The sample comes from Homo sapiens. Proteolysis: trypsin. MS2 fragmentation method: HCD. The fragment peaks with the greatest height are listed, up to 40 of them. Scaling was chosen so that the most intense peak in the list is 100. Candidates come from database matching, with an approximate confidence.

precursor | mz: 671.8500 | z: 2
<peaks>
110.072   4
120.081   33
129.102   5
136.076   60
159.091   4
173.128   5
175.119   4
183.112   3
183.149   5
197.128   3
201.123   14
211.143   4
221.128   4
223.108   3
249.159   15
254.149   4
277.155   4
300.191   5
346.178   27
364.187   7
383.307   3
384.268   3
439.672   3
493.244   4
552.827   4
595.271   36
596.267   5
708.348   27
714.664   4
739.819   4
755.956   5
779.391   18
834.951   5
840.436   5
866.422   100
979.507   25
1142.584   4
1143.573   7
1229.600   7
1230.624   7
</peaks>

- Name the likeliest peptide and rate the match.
  LSYISALGMMTR
Match confidence: 90%

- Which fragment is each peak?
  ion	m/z
y1	175.119
y5	595.271
y6	708.348
y7	779.391
y8	866.422
y9	979.507
y11	1229.600
b2	201.123
b3	364.187
b2-H2O	183.112
b3-H2O	346.178
a2	173.128
internal-YI-CO	249.159
internal-YI	277.155
imm Y	136.076

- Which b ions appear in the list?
  b2 and b3.

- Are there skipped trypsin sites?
  No site was missed.